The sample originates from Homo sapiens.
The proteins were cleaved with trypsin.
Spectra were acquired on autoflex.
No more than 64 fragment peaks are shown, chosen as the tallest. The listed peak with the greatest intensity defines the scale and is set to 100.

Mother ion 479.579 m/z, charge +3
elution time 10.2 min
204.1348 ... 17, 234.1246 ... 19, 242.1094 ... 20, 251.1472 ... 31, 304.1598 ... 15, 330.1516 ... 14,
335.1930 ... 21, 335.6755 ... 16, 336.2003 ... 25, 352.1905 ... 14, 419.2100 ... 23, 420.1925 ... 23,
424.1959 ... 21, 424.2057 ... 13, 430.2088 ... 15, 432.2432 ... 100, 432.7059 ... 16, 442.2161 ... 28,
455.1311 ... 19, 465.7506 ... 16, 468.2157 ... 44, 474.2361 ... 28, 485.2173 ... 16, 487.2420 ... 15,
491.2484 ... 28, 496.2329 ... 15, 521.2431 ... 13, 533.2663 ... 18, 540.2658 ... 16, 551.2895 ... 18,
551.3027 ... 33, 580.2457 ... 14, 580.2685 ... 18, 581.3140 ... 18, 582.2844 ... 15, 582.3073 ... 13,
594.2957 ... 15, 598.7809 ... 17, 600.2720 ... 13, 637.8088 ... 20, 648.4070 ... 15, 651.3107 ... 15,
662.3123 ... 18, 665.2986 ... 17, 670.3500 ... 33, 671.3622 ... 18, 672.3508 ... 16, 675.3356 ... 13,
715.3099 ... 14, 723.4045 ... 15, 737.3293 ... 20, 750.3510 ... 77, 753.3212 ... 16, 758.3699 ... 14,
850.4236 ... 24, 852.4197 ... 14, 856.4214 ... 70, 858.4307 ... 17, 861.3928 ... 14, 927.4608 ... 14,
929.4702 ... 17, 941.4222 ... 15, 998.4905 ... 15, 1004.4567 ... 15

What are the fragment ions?
251.1472 is b2+, 335.1930 is y3+, 335.6755 is y6++, 432.2432 is y4+, 491.2484 is y9-NH3++, 551.2895 is y5-H2O+, 581.3140 is b6+, 662.3123 is y12++, 670.3500 is y6+, 850.4236 is b8-H2O+, 856.4214 is y7+, 927.4608 is y8+, 998.4905 is y9+

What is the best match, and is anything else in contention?
1) IHSTAAWTHPSTK (confidence 99%)

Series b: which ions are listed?
b2 and b6.

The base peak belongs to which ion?
That's y4+ at m/z 432.2432, in other words the last 4 residues (PSTK), charge 1+.